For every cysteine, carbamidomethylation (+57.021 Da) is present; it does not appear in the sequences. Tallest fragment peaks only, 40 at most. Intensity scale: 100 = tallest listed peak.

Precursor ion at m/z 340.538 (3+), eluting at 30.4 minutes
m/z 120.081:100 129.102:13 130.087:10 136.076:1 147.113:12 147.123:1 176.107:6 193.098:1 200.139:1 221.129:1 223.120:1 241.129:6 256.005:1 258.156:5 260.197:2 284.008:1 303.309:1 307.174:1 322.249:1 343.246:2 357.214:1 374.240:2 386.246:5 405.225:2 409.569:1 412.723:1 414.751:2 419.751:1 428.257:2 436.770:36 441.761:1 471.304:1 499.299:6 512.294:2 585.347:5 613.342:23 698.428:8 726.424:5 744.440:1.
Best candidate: FTRIQNLK (confidence 99%)
PTMs: none
Chemical formula: C46H78N14O12
Backbone bonds with an ion: 6 of 7
Protein match: Zinc finger and BTB domain-containing protein 44 (ZBTB44, Q8NCP5)
Residues the ladder does not order: I4-Q5
Fragment ions: 147.113 = y1; 260.197 = y2; 374.240 = y3; 386.246 = y6^2+; 436.770 = y7^2+; 405.225 = b3; 129.102 = y1-H2O; 130.087 = y1-NH3; 357.214 = y3-NH3; 428.257 = y7-NH3^2+; 221.129 = a2; 258.156 = internal-TR; 499.299 = internal-TRIQ; 512.294 = internal-RIQN; 120.081 = imm. F

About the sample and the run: The analysed material came from Homo sapiens. Digestion was done with trypsin. Acquired with HCD fragmentation.